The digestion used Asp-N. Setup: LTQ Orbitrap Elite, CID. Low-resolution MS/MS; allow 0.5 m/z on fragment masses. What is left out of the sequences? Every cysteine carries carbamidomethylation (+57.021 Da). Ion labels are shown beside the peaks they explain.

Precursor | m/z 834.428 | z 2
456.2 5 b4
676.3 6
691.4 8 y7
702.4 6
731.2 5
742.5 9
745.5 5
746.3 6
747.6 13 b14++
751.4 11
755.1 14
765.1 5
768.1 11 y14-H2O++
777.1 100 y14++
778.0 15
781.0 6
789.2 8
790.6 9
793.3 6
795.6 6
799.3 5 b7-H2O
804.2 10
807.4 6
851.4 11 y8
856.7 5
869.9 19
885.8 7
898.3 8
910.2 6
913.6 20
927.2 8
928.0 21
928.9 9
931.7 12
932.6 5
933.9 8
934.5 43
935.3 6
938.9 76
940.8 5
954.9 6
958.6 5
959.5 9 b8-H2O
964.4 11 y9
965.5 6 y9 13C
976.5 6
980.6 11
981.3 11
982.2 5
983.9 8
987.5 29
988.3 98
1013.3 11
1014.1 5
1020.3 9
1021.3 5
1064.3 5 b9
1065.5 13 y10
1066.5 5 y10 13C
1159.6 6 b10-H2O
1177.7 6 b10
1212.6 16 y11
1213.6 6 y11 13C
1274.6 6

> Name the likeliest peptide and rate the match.
1. DALRFTLCSLTTGGR (secure)

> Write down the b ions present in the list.
b4, b9, b10 and b14.

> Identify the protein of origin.
Valine--tRNA ligase (vas2, O75005), residues 710 to 724.

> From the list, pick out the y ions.
y7, y8, y9, y10, y11 and y14.

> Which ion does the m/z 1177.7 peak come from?
At m/z 1177.7: b10, corresponding to the first 10 residues (DALRFTLCSL), charge 1+.